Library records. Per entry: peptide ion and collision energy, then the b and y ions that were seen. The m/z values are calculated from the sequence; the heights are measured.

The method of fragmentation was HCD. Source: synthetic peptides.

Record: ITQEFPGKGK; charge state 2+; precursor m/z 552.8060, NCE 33
(147.113 22.8) y1+, (204.134 12.9) y2+, (215.139 19.5) b2+, (317.190 3.8) y6++, (332.229 6.4) y3+, (343.198 3.6) b3+
(389.251 5.2) y4+, (445.740 10.4) y8++, (472.240 8.9) b4+, (486.303 100.0) y5+, (496.264 33.8) y9++, (633.372 44.6) y6+
(762.414 50.0) y7+, (890.473 28.7) y8+, (958.499 4.9) b9+, (991.521 30.3) y9+

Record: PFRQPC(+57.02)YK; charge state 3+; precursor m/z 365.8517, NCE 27
(147.113 10.4) y1+, (201.118 1.8) b3++, (245.128 1.8) b2+, (265.148 4.9) b4++, (284.133 3.4) y4++, (310.176 9.3) y2+
(313.674 1.3) b5++, (393.689 5.6) b6++, (401.230 3.5) b3+, (426.213 13.1) y6++, (470.207 4.8) y3+, (475.221 0.8) b7++
(499.747 100.0) y7++, (529.288 6.0) b4+, (567.260 8.0) y4+, (786.372 2.5) b6+, (851.419 0.2) y6+

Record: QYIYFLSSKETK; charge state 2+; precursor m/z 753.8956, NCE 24
(147.113 5.6) y1+, (248.160 35.1) y2+, (292.129 57.3) b2+, (377.203 4.1) y3+, (405.213 52.5) b3+, (551.793 13.8) y9++
(568.277 4.3) b4+, (592.330 8.9) y5+, (608.335 15.8) y10++, (679.362 44.4) y6+, (689.866 12.4) y11++, (715.345 10.6) b5+
(792.446 43.8) y7+, (828.429 3.9) b6+, (939.515 68.4) y8+, (1102.578 100.0) y9+, (1215.662 53.1) y10+, (1259.631 13.9) b10+

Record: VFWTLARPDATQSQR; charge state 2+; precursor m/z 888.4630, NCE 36
(175.119 43.8) y1+, (247.144 22.9) b2+, (303.178 9.1) y2+, (390.210 6.2) y3+, (433.223 9.9) b3+, (534.271 15.0) b4+
(619.316 5.9) y5+, (647.355 6.4) b5+, (672.355 10.5) y12++, (690.353 100.0) y6+, (765.395 12.1) y13++, (874.493 18.7) b7+
(902.433 73.1) y8+, (1086.573 66.8) b9+, (1386.716 9.4) b12+

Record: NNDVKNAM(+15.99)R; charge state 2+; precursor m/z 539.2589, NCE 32
(175.119 30.8) y1+, (229.093 68.3) b2+, (318.168 12.3) y5++, (322.154 8.0) y2+, (344.120 100.0) b3+, (367.703 25.3) y6++
(393.191 17.8) y3+, (425.216 23.1) y7++, (443.188 10.3) b4+, (482.237 50.0) y8++, (635.329 87.2) y5+, (685.326 3.2) b6+
(734.398 40.3) y6+, (756.363 2.9) b7+, (849.425 32.7) y7+

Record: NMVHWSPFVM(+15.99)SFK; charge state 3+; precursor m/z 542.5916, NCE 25
(147.113 12.6) y1+, (246.091 19.2) b2+, (314.162 17.3) y5++, (378.168 17.3) b6++, (381.213 11.1) y3+, (426.695 11.9) b7++
(436.223 100.0) y7++, (479.739 3.1) y8++, (482.218 4.1) b4+, (528.249 55.6) y4+, (627.317 86.5) y5+, (641.308 25.5) y10++
(690.842 82.9) y11++, (755.329 47.9) b6+, (756.362 36.3) y12++, (774.385 42.8) y6+, (871.438 64.6) y7+, (958.470 13.2) y8+
(999.451 11.4) b8+, (1144.550 24.5) y9+

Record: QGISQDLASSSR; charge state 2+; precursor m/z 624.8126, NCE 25
(175.119 5.1) y1+, (186.087 23.8) b2+, (262.151 8.4) y2+, (299.171 55.5) b3+, (349.183 21.1) y3+, (368.185 8.2) y7++
(386.203 9.4) b4+, (432.215 5.9) y8++, (436.215 59.2) y4+, (475.731 18.6) y9++, (507.252 68.6) y5+, (514.262 3.6) b5+
(532.273 7.0) y10++, (560.783 1.6) y11++, (620.336 42.8) y6+, (629.289 5.4) b6+, (735.363 78.5) y7+, (742.373 2.4) b7+
(813.410 2.0) b8+, (863.422 33.7) y8+, (900.442 0.6) b9+, (950.454 100.0) y9+, (1063.538 12.5) y10+, (1120.559 9.3) y11+

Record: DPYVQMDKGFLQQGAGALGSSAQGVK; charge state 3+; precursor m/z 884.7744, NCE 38
(147.113 25.0) y1+, (213.087 57.6) b2+, (246.181 8.1) y2+, (303.203 25.1) y3+, (376.150 100.0) b3+, (431.261 19.7) y4+
(475.219 33.2) b4+, (502.298 19.1) y5+, (589.330 21.2) y6+, (603.277 15.4) b5+, (676.362 17.9) y7+, (733.384 61.4) y8+
(804.380 4.6) b14++, (846.468 31.9) y9+, (917.505 10.9) y10+, (974.527 33.8) y11+, (1034.461 5.7) b9+, (1045.564 10.4) y12+
(1102.585 27.2) y13+, (1181.530 9.2) b10+, (1294.614 6.4) b11+

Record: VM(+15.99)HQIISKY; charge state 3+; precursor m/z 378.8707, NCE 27
(182.081 42.0) y1+, (199.108 2.8) y3++, (247.111 6.4) b2+, (255.650 4.2) y4++, (256.618 18.7) b4++, (310.176 47.9) y2+
(313.160 7.7) b5++, (384.170 34.1) b3+, (397.208 100.0) y3+, (444.751 16.7) y7++, (510.292 70.2) y4+, (512.229 62.4) b4+
(518.268 72.9) y8++, (623.376 12.5) y5+, (625.313 34.5) b5+, (738.397 5.2) b6+, (751.435 12.1) y6+

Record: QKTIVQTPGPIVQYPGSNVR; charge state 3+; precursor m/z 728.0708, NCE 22
(175.119 4.5) y1+, (315.172 20.8) y6++, (396.704 13.2) y7++, (460.733 5.4) y8++, (510.267 7.9) y9++, (525.801 4.4) b10++
(532.284 4.6) y5+, (570.361 7.0) b5+, (582.343 13.0) b11++, (615.336 5.2) y11++, (629.337 100.0) y6+, (631.877 6.1) b12++
(643.846 9.2) y12++, (692.373 39.7) y13++, (695.906 13.0) b13++, (698.420 7.8) b6+, (742.896 18.4) y14++, (777.438 23.5) b14++
(792.400 44.6) y7+, (799.467 12.7) b7+, (920.458 33.2) y8+, (1019.527 19.2) y9+, (1163.678 5.2) b11+

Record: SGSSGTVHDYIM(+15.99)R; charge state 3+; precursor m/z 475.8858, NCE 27
(145.061 43.5) b2+, (175.119 3.6) y1+, (232.093 11.2) b3+, (322.154 3.5) y2+, (425.697 28.2) y6++, (435.238 2.6) y3+
(475.232 14.9) y7++, (525.755 14.2) y8++, (554.266 54.2) y9++, (597.782 64.8) y10++, (641.298 100.0) y11++, (669.809 59.4) y12++
(713.321 18.9) b8+, (713.329 18.9) y5+, (850.388 22.0) y6+, (949.456 3.0) y7+